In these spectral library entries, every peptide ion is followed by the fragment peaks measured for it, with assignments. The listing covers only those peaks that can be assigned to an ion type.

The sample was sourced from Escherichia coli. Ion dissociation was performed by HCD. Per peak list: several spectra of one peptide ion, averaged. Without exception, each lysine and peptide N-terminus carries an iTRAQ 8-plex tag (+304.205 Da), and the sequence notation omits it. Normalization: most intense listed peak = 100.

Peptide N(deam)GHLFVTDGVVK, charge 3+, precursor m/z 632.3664
```text
110.0718 : 59 Imm-H;
129.1026 : 6 int GV-CO;
157.0975 : 6 int GV;
305.2094 : 13 cleaved tag;
307.6627 : 100 b3²⁺;
345.2251 : 16 y4-NH3²⁺;
364.2048 : 74 b4²⁺;
373.1737 : 5 int VTDG;
420.2375 : 18 b1;
437.7396 : 37 b5²⁺;
451.3161 : 44 y1;
477.2596 : 25 b2;
487.2723 : 6 b6²⁺;
550.3846 : 26 y2;
586.3204 : 8 a3;
595.3129 : 5 b8²⁺;
614.3181 : 50 b3;
623.8200 : 9 b9²⁺;
706.4761 : 12 y4;
727.4015 : 14 b4;
821.5001 : 7 y5;
874.4650 : 5 b5;
922.5511 : 11 y6
```
ID confidence: 99%

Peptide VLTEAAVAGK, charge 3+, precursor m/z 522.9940
```text
102.0556 : 40 Imm-E;
143.1185 : 19 int AV-CO;
171.1134 : 13 int AV;
213.0875 : 9 int TE-H2O;
231.0982 : 11 int TE;
302.1347 : 4 int TEA;
305.2103 : 25 cleaved tag;
376.2857 : 6 a1;
404.2794 : 70 b1;
451.3171 : 32 y1;
508.3386 : 100 y2;
517.3646 : 41 b2;
579.3762 : 75 y3;
600.4017 : 28 b3-H2O;
618.4131 : 19 b3;
678.4456 : 15 y4;
719.4604 : 5 a4;
729.4448 : 7 b4-H2O;
747.4551 : 72 b4;
790.4962 : 5 a5;
818.4929 : 62 b5;
861.5332 : 5 a6;
889.5304 : 63 b6
```
ID confidence: 99%

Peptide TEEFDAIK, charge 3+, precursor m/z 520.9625
```text
102.0559 : 22 Imm-E;
305.2110 : 19 cleaved tag;
406.2592 : 13 b1;
451.3180 : 100 y1;
507.3069 : 5 a2;
517.2922 : 5 b2-H2O;
535.3031 : 27 b2;
564.4030 : 19 y2;
635.4435 : 7 y3;
636.3532 : 8 a3;
646.3364 : 5 b3-H2O;
664.3464 : 45 b3;
750.4684 : 4 y4;
811.4157 : 6 b4;
926.4432 : 38 b5;
997.4813 : 11 b6
```
ID confidence: 99%

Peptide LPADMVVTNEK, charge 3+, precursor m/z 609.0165
```text
102.0555 : 6 Imm-E;
104.0534 : 47 Imm-M;
173.1288 : 5 int VT-CO;
183.1133 : 4 int VT-H2O;
201.1239 : 7 int VT;
216.0984 : 10 int TN;
284.1247 : 26 int PAD;
305.2098 : 24 cleaved tag;
390.2997 : 8 a1;
415.1649 : 6 int PADM;
418.2945 : 100 b1;
451.3162 : 41 y1;
562.3493 : 7 y2-H2O;
580.3600 : 16 y2;
677.3806 : 5 y3-NH3;
694.4017 : 15 y3;
701.4119 : 70 b4;
778.4242 : 6 y4-NH3;
795.4496 : 22 y4;
804.4565 : 4 a5;
832.4526 : 47 b5;
877.4898 : 5 y5-NH3;
894.5207 : 9 y5;
931.5208 : 19 b6
```
ID confidence: 99%